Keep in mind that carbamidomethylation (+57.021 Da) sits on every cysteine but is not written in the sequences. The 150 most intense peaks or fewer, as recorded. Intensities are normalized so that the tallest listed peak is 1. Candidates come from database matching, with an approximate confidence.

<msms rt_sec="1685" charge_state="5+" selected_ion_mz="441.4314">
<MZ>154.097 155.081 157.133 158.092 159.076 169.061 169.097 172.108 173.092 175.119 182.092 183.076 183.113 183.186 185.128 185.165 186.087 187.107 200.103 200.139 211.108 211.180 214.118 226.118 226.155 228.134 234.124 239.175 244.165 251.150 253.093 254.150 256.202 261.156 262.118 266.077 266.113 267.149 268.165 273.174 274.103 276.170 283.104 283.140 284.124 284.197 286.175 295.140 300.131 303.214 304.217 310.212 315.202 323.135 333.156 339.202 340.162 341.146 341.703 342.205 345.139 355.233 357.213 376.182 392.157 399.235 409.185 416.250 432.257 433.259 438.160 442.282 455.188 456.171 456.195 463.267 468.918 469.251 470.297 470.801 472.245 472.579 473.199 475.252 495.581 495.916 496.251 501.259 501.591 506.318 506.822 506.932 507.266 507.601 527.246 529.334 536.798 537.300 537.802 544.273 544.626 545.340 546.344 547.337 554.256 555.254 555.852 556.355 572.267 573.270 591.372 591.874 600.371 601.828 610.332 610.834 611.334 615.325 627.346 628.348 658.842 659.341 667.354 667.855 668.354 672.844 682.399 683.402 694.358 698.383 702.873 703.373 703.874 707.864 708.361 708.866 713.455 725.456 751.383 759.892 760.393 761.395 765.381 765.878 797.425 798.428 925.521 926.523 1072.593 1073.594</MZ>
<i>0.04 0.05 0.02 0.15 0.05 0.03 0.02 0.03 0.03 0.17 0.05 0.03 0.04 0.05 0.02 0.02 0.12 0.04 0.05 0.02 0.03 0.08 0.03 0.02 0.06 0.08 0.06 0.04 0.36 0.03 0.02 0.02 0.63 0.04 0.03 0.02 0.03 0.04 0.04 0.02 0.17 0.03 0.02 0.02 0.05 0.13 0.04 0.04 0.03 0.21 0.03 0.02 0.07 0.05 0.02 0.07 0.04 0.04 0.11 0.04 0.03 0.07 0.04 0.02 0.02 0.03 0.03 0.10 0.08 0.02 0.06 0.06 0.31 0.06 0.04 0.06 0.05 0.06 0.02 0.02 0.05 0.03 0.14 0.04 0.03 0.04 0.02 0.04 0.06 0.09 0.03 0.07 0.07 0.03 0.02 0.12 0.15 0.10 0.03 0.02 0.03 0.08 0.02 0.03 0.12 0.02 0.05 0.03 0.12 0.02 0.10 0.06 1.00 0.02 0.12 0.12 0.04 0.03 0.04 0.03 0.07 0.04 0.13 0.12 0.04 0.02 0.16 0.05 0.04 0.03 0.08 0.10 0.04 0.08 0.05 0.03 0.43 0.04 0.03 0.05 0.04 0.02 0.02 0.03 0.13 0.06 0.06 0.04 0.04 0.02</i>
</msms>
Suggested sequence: QATGDVLNANFFKDHLEKR
Probability correct: 99%
Other candidates: none
Modifications: none
Elemental formula: C97H151N29O30
Theoretical neutral mass: 2202.1182 Da
Precursor error: +1.1 ppm
Explained intensity: 44%
Protein's organism: Aliivibrio salmonicida
Neutral mass: 2202.121 Da
Order not shown by the fragments: Q1-A2, T3-D5
Peak identities: b(5)-H2O at 455.188, y(2) at 303.214, y(1) at 175.119, int TGD at 274.103, y(5) at 682.399, y(8)(2+) at 536.798, y(1)-NH3 at 158.092, b(5) at 473.199, y(6) at 797.425, y(10)(2+) at 667.354, y(10)(2+) M+1 at 667.855, y(9)(2+) at 610.332, y(9)(2+) M+1 at 610.834, b(6) at 572.267, b(6)-H2O at 554.256, y(5)(2+) at 341.703, y(11)(2+) M+1 at 703.373, y(8)(2+) M+1 at 537.300, y(3) at 432.257, y(4) at 545.340, y(11)(2+) at 702.873, y(10)-NH3(2+) at 658.842, y(12)(3+) M+1 at 507.266, y(12)(3+) at 506.932, b(5)-NH3 at 456.171, y(7) at 925.521, y(11)(3+) M+1 at 469.251, y(6) M+1 at 798.428, y(7)(2+) at 463.267, y(11)(3+) at 468.918, y(5) M+1 at 683.402, y(12)(2+) at 759.892, b(2)-H2O at 182.092, b(3)-NH3 at 284.124, b(2) at 200.103, y(11)(2+) M+2 at 703.874, y(8) at 1072.593, y(5)(2+) M+1 at 342.205, y(9)(2+) M+2 at 611.334, y(10)(2+) M+2 at 668.354, y(12)(2+) M+1 at 760.393, b(5)-H2O M+1 at 456.195, b(4)-NH3 at 341.146, y(10)-NH3(2+) M+1 at 659.341, y(11)-NH3(2+) at 694.358, y(7) M+1 at 926.523, b(4)-H2O at 340.162, y(8)(2+) M+2 at 537.802, int ATGD at 345.139, y(2) M+1 at 304.217, y(12)-NH3(2+) at 751.383, y(13)(3+) at 544.626, y(12)(3+) M+2 at 507.601, b(2)-NH3 at 183.076, int NAN at 300.131, a(2) at 172.108, int NFF at 409.185, a(6) at 544.273, b(6)-H2O M+1 at 555.254, int ANF at 333.156, y(4) M+1 at 546.344, y(4)(2+) at 273.174, b(6) M+1 at 573.270, y(3) M+1 at 433.259, b(3)-H2O at 283.140, y(8) M+1 at 1073.594
Probable co-eluting peptide: RIEIDAFVDNK (3+), giving y(2) at 261.156, y(3) at 376.182, b(3) at 399.235, y(4) at 475.252, b(5) at 627.346, b(6) at 698.383

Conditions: Biological source: Aliivibrio salmonicida LFI1238. Recorded for this sample: strain: LFI1238; medium: minimal medium with 1% beta-chitin as sole carbon source; time: mid-exponential phase. Cleavage enzyme: trypsin. These are HCD spectra acquired on Q Exactive.